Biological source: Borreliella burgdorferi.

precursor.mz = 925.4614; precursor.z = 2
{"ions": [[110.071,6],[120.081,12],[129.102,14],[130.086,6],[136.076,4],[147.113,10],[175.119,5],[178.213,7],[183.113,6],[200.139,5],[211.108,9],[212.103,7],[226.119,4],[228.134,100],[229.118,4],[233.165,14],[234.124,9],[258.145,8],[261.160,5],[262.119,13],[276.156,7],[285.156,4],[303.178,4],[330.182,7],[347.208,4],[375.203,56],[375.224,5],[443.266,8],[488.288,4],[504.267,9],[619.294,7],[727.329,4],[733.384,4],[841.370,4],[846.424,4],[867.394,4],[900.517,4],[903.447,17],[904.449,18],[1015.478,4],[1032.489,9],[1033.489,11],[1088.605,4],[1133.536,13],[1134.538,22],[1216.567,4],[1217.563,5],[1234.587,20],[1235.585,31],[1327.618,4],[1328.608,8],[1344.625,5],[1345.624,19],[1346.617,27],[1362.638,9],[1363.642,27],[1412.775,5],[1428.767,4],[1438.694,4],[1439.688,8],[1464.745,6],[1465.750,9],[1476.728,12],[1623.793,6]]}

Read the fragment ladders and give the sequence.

The 2+ precursor ion, m/z 925.4614, has neutral mass 1848.908 Da.

Beginning at water plus a proton (19.018), read the y ions from the C-terminus:
y1 147.113: +128.095 = K
y2 276.156: +129.043 = E
y3 375.224: +99.068 = V
y4 504.267: +129.043 = E
y5 619.294: +115.027 = possibly D
y7 846.424: +227.130 = a gap that may be A + R, or L/I + N, or Q + V (this step gives no order)
y8 903.447: +57.023 = G
y9 1032.489: +129.042 = E
y10 1133.536: +101.047 = T
y11 1234.587: +101.051 = T
y12 1362.638: +128.051 = Q
Intact peptide (MH+) less the final y ion: 487.28 = residues left unassigned

b-ion series, N-terminus onward, starting at 1.007 (a proton):
b2 228.134: +227.127 = a gap that may be A + R, or L/I + N, or Q + V (this step gives no order)
b3 375.203: +147.069 = F
b4 488.288: +113.085 = L/I

These steps get as far as <gap 227.127>FLQTTEG<gap 227.130><gap 115.027>EVEK, leaving the gaps open. Mass does not tell L from I, so L stands for either.

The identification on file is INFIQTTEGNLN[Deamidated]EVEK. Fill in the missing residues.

- IN: calculated 227.127, observed 227.127
- NL: calculated 227.127, observed 227.130
- N[Deamidated]: calculated 115.027, observed 115.027
Whole peptide: calculated 1848.911 Da, measured 1848.908.

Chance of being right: 0.95
Fragment annotation:
  147.113 y1
  276.156 y2
  375.224 y3
  504.267 y4
  619.294 y5
  846.424 y7
  903.447 y8
  1032.489 y9
  1133.536 y10
  1234.587 y11
  1362.638 y12
  228.134 b2
  375.203 b3
  488.288 b4
  129.102 y1-18
  130.086 y1-17
  258.145 y2-18
  1216.567 y11-18
  1217.563 y11-17
  1344.625 y12-18
  1345.624 y12-17
  211.108 b2-17
  200.139 a2
  347.208 a3
  229.118 int(LN[Deamidated])
  233.165 int(FI-28)
  234.124 int(NF-28)
  261.160 int(FI)
  262.119 int(NF)
  285.156 int(GNL)
  120.081 immonium F
  904.449 y8 M+1
  1033.489 y9 M+1
  1235.585 y11 M+1
  1346.617 y12-17 M+1